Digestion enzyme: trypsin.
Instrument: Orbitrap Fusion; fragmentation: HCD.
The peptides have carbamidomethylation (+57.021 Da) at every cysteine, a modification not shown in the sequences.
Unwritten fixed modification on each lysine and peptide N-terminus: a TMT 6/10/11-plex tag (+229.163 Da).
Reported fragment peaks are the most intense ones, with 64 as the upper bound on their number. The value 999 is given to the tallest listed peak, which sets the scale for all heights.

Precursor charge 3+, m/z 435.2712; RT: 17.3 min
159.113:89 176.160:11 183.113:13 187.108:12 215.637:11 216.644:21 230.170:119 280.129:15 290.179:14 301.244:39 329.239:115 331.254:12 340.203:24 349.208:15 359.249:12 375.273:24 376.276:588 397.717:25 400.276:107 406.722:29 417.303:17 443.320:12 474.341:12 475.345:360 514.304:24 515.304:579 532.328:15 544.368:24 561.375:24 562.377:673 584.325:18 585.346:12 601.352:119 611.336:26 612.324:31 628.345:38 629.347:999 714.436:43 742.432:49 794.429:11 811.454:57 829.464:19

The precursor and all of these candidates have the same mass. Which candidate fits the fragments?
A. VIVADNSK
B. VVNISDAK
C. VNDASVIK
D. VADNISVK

Final answer: D, VADNISVK. Matched b and y ions by option: 2 for A, 2 for B, 3 for C and 9 for D.

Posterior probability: 0.99
Fragment assignments: y1 +K at 376.276 | y2 +V at 475.345 | y3 +S at 562.377 | b1 +V at 329.239 | b2 +A at 400.276 | b3 +D at 515.304 | b4 +N at 629.347 | b5 +I at 742.432 | b6 +S at 829.464 | y1-NH3 at 359.249 | y3-H2O at 544.368 | b4-H2O at 611.336 | b4-NH3 at 612.324 | b6-H2O at 811.454 | a1 at 301.244 | a4 at 601.352 | a5 at 714.436 | int(SV-CO) at 159.113 | int(SV) at 187.108 | tag ion at 230.170